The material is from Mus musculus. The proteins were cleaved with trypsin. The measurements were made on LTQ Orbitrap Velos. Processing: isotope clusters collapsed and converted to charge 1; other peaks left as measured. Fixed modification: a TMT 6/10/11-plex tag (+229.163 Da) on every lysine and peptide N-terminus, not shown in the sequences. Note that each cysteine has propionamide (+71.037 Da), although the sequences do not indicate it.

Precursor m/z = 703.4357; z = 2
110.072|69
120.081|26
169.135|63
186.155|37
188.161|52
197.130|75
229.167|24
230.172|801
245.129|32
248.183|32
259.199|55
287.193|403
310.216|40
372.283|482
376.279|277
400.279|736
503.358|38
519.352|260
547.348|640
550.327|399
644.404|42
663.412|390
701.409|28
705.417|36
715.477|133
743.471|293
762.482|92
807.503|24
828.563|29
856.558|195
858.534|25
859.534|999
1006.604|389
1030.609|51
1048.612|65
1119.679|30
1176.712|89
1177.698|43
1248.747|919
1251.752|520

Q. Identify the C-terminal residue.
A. K, that is, lysine.

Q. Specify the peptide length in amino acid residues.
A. Peptide length = 8 residues.

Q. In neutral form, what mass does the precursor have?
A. First m/z − 1.00728, then × 2: 1404.857 Da.

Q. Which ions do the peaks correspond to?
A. 376.279: y1+, 550.327: y2+, 663.412: y3+, 762.482: y4+, 859.534: y5+, 1006.604: y6+, 1119.679: y7+, 287.193: b1+, 400.279: b2+, 547.348: b3+, 644.404: b4+, 743.471: b5+, 856.558: b6+, 1030.609: b7+, 259.199: a1+, 372.283: a2+, 519.352: a3+, 715.477: a5+, 828.563: a6+, 169.135: int(PV-CO), 197.130: int(PV), 245.129: int(FP), 310.216: int(PVL), 120.081: immonium F, 230.172: intact tag

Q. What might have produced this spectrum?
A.
- GIFPVLCK (prob. 0.99)

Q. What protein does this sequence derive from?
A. Pyruvate kinase PKM (Pkm, P52480), residues 468 to 475.

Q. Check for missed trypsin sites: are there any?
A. No missed cleavages.